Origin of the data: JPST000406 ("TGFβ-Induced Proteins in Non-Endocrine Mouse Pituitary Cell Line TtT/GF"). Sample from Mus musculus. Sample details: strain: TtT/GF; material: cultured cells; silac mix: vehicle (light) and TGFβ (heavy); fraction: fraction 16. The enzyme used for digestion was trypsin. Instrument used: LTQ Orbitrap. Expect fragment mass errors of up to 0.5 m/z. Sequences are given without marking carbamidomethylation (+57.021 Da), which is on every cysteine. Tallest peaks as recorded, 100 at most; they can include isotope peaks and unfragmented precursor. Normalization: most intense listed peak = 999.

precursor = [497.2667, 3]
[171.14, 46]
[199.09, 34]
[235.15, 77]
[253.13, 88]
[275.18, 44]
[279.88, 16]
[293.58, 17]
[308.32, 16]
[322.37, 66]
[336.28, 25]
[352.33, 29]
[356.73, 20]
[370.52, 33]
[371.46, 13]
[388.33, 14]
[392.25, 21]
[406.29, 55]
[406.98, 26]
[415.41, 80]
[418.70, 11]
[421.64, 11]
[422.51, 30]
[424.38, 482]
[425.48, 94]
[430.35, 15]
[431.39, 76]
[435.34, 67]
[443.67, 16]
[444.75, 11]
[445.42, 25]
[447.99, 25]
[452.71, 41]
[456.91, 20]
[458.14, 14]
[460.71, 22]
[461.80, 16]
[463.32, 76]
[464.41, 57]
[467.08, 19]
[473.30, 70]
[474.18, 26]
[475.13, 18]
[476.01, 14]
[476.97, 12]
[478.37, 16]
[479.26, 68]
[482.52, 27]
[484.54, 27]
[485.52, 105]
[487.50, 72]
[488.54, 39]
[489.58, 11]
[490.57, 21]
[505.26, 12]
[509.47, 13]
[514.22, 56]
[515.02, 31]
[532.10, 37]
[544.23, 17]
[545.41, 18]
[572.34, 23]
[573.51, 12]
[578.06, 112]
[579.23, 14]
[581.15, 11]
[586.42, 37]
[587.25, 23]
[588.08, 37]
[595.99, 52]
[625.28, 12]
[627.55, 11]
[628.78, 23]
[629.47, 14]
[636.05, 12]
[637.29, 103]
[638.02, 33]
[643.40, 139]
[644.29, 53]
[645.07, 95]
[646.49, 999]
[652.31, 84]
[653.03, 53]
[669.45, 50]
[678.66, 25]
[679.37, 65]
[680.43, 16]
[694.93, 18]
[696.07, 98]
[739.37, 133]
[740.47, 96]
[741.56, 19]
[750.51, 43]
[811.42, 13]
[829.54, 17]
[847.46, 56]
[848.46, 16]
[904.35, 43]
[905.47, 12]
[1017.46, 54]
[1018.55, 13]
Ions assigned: 463.32 (y3), 679.37 (y5), 750.51 (y6), 847.46 (y7), 424.38 (y7^2+), 452.71 (y8^2+), 578.06 (y10^2+), 646.49 (y11^2+), 696.07 (y12^2+), 199.09 (b2), 336.28 (b3), 473.30 (b4), 586.42 (b5), 643.40 (b6), 322.37 (b6^2+), 406.29 (b8^2+), 456.91 (b9^2+), 669.45 (b12^2+), 637.29 (y11-H2O^2+), 171.14 (a2), 474.18 (b4 13C), 644.29 (b6 13C), 680.43 (y5 13C), 848.46 (y7 13C)
Interpretation: VVHHLGPATDFYK(+6.02)
Estimated probability: 99%
Modified residues: a heavy SILAC label on K13; Formula: C64[13C]6H102N18O18; Explained intensity: 52%; Protein match: SEC24 homolog B, COPII coat complex component (Sec24b, Q80ZX0); Protein positions: 820-832; Taxon: Mus musculus; Neutral mass: 1488.778 Da